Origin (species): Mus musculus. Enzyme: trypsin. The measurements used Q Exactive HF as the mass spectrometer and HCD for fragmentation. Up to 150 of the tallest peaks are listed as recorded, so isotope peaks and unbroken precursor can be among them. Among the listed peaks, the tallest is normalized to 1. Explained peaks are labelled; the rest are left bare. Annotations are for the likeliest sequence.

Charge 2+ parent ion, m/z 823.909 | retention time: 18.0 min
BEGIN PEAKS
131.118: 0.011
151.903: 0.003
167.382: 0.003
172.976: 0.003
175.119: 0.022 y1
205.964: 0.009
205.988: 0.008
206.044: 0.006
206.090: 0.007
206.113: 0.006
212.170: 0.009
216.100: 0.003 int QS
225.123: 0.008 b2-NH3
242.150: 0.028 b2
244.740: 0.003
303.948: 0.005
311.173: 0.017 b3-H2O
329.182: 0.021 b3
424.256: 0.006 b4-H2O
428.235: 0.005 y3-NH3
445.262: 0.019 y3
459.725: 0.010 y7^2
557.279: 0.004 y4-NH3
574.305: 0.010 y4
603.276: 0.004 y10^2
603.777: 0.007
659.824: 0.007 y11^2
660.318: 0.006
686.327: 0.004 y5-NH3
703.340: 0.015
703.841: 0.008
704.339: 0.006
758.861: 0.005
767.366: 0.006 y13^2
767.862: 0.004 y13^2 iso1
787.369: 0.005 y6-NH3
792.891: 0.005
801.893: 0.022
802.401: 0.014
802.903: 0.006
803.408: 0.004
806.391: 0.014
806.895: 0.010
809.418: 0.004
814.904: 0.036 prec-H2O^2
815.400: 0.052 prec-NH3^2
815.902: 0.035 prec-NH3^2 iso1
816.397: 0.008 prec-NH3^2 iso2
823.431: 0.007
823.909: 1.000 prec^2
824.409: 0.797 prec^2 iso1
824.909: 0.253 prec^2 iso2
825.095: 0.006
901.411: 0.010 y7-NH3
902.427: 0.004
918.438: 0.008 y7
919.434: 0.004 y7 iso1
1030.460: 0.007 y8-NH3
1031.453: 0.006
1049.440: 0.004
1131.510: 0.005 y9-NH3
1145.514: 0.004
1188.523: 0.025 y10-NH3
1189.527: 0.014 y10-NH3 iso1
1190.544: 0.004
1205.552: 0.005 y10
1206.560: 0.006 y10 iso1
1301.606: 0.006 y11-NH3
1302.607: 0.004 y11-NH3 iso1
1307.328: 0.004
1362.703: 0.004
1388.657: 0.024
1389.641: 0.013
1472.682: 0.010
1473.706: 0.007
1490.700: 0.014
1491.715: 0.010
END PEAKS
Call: LQSIGTENTEENRR (secure)
Formula: C65H111N23O27 | Calculated mass: 1645.8020 Da | Backbone bonds with an ion: 8 of 13 | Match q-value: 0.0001